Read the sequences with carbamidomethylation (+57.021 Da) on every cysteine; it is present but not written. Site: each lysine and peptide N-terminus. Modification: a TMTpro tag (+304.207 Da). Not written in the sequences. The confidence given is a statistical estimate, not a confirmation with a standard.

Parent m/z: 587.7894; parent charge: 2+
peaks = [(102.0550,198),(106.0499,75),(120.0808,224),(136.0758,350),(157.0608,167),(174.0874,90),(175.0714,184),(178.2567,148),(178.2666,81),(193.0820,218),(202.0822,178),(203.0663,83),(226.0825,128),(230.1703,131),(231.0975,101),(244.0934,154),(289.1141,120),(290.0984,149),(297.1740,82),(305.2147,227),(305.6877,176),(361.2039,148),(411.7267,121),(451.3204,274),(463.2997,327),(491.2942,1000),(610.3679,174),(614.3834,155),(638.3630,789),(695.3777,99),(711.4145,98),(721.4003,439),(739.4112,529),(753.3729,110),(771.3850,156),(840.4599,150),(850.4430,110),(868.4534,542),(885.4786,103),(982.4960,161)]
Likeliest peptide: WFTENSS (0.99)
Mass error: +1.3 ppm
Share of listed intensity explained: 73%
Cleavages seen: 6 of 6
Residues the ladder does not order: none
Fragment matches:
m/z 491.29: b1
m/z 638.36: b2
m/z 868.45: b4
m/z 739.41: b3
m/z 721.40: b3-H2O
m/z 463.30: a1
m/z 305.21: tag ion
m/z 120.08: imm(F)
m/z 193.08: y2
m/z 102.06: imm(E)
m/z 175.07: y2-H2O
m/z 202.08: internal NS
m/z 610.37: a2
m/z 982.50: b5
m/z 244.09: internal EN
m/z 840.46: a4
m/z 290.10: y3-NH3
m/z 226.08: internal EN-H2O
m/z 289.11: y3-H2O
m/z 850.44: b4-H2O
m/z 231.10: internal TE
m/z 711.41: a3
m/z 174.09: internal NS-CO
m/z 106.05: y1

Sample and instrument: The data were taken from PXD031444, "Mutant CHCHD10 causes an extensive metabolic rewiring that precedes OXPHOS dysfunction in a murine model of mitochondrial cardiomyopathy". The sample is from Mus musculus. Proteolysis: trypsin. Acquired on Orbitrap Fusion Lumos with HCD.